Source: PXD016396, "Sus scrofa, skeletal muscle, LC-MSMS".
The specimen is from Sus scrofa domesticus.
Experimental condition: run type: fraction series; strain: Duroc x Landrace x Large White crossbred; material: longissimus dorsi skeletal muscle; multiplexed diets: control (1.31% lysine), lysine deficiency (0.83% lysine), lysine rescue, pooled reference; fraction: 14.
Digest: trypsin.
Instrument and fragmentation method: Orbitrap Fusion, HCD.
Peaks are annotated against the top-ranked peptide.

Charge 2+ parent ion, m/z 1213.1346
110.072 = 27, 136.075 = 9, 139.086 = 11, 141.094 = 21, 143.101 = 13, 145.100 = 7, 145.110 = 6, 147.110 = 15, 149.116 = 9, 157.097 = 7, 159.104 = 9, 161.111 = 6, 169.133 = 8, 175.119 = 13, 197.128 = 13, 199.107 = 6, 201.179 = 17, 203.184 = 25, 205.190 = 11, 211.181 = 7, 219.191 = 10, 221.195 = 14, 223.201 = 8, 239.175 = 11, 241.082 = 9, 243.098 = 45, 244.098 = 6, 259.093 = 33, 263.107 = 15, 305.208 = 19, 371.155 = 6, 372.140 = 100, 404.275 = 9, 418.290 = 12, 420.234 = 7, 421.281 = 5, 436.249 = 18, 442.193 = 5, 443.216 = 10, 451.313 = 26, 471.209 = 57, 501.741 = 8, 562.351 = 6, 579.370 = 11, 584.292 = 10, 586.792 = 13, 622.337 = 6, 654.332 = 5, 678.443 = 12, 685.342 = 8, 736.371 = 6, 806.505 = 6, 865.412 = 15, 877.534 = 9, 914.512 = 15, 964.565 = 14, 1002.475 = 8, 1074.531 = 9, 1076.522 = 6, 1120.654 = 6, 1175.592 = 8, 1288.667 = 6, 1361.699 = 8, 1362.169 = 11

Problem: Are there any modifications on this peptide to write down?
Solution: Yes, the peptide is modified: acetylation on the N-terminus, carbamidomethylation on C10 and an iTRAQ 8-plex tag on K19.

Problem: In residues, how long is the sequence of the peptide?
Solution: Length: 19 residues.

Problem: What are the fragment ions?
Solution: 451.313 y1 +K(itraq8), 579.370 y2 +Q, 678.443 y3 +V, 806.505 y4 +Q, 877.534 y5 +A, 964.565 y6 +S, 1120.654 y8 +GV, 243.098 b2 +(ac)-AE, 372.140 b3 +E, 471.209 b4 +V, 584.292 b5 +I, 685.342 b6 +T, 562.351 y2-NH3, 136.075 Y immonium

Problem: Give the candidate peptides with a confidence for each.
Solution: (ac)-AEEVITPVYC(cam)TGVSAQVQK(itraq8), confident

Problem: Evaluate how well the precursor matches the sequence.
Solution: By calculation the m/z is 1213.1329, which means an error of +1.4 ppm.

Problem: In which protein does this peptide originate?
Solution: Calpain-1 catalytic subunit (CAPN1, P35750), residues 2 to 20; the same sequence is also encoded elsewhere (other genes: 6).